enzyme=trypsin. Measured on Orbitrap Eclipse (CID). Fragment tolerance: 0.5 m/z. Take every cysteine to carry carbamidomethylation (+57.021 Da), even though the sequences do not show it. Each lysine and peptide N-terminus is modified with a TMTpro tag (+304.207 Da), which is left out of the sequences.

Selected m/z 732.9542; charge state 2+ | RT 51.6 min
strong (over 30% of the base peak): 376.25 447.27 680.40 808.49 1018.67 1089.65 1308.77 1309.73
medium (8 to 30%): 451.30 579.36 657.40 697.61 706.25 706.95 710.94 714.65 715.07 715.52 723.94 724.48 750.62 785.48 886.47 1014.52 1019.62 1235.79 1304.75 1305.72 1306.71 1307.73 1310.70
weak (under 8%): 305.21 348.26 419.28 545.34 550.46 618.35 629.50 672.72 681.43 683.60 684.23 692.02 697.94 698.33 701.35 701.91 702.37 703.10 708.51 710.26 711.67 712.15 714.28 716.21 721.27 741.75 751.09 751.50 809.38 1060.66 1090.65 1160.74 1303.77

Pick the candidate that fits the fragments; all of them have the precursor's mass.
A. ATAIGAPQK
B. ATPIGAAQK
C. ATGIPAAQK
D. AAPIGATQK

D, peptide AAPIGATQK.

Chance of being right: 99%
Explained peaks: [(348.26, "a1"), (376.25, "b1"), (419.28, "a2"), (447.27, "b2"), (451.30, "y1"), (545.34, "y8++"), (579.36, "y2"), (629.50, "a4"), (657.40, "b4"), (680.40, "y3"), (681.43, "y3 iso1"), (723.94, "p-H2O++"), (785.48, "b6"), (808.49, "y5"), (809.38, "y5 iso1"), (886.47, "b7"), (1014.52, "b8"), (1018.67, "y7"), (1019.62, "y7 iso1"), (1089.65, "y8"), (1090.65, "y8 iso1")]